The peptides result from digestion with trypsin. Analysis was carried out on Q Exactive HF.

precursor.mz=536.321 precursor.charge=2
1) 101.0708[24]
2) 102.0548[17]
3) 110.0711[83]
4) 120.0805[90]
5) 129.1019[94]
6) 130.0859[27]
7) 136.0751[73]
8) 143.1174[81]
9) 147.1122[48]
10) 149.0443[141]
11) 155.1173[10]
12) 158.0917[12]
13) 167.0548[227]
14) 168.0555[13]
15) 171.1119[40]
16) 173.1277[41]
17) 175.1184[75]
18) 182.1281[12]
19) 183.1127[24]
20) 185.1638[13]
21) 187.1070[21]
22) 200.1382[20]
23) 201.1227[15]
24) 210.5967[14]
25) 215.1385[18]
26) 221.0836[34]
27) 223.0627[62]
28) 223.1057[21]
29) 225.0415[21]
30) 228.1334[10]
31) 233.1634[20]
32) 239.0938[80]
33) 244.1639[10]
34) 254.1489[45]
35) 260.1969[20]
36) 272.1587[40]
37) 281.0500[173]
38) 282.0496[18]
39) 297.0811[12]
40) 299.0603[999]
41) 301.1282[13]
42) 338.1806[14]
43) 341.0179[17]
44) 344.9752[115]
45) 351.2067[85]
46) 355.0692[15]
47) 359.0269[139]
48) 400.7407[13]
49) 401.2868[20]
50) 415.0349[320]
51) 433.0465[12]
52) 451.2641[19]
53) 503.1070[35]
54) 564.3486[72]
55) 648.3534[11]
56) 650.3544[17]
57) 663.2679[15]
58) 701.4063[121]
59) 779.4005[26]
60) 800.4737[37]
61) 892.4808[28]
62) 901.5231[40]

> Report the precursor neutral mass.
Result 1070.627 Da; calc: (m/z − 1.00728) × 2.

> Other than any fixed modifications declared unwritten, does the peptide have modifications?
Nope.

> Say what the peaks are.
  175.12 y1 +R
  401.29 y3 +LL
  564.35 y4 +Y
  701.41 y5 +H
  351.21 y5^2
  800.47 y6 +V
  400.74 y6^2
  901.52 y7 +T
  451.26 y7^2
  171.11 b2 +GL
  272.16 b3 +T
  158.09 y1-NH3
  254.15 b3-H2O
  143.12 a2
  244.16 a3
  338.18 internal TVH
  110.07 imm(H)
  136.08 imm(Y)

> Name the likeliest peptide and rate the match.
GLTVHYLLR (99%)

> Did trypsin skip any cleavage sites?
The peptide contains none.

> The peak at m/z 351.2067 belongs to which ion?
m/z 351.2067 is assigned as y5^2, that is, the last 5 residues (HYLLR), charge 2+.